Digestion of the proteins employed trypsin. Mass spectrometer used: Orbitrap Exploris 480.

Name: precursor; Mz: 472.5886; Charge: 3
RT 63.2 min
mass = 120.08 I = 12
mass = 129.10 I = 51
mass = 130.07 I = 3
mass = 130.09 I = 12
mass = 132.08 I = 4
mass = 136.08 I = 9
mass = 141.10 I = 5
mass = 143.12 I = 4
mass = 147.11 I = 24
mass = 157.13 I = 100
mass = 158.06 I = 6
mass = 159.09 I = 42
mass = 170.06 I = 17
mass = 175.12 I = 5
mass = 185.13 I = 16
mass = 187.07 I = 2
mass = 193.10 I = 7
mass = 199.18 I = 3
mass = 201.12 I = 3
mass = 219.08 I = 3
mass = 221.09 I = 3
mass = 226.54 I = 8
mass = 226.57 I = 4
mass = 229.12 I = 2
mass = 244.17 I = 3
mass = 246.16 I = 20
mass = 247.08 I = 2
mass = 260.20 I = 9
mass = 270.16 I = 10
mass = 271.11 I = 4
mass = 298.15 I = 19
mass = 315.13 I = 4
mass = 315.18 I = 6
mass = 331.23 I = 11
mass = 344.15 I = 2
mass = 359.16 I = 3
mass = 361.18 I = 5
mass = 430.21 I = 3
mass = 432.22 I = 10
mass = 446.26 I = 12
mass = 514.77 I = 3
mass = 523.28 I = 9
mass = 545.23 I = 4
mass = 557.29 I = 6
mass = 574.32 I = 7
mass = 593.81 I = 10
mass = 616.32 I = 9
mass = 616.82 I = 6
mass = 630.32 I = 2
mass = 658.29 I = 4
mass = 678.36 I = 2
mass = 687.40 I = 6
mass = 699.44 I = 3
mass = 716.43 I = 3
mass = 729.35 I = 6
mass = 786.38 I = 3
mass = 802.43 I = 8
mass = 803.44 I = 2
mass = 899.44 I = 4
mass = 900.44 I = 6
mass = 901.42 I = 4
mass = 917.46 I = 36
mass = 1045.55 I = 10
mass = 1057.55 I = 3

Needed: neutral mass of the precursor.
1414.744 Da, obtained as 3 × (m/z − 1.00728).

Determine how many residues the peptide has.
Number of residues: 12.

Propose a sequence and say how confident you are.
AIWKDDLQDALK
Est. probability: 99%

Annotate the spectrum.
y1 147.11
y2 260.20
y3 331.23
y4 446.26
y5 574.32
y6 687.40
y7 802.43
y8 917.46
y9 1045.55
y9²⁺ 523.28
y10²⁺ 616.32
b2 185.13
b6 729.35
y1-H2O 129.10
y1-NH3 130.09
y5-NH3 557.29
y8-H2O 899.44
y8-NH3 900.44
y9-NH3²⁺ 514.77
a2 157.13
internal DA 187.07
internal QDA 315.13
internal WK 315.18
internal KDD 359.16
internal WKD 430.21
internal WKDD 545.23
imm(W) 159.09

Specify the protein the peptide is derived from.
NADPH-dependent glutamate synthase beta chain-like oxidoreductase (Ferpe_2010, H9UEW4), residues 218 to 229.

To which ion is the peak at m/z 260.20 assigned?
The m/z 260.20 peak is y2, meaning the last 2 residues (LK), charge 1+.

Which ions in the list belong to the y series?
y1, y2, y3, y4, y5, y6, y7, y8, y9 and y10.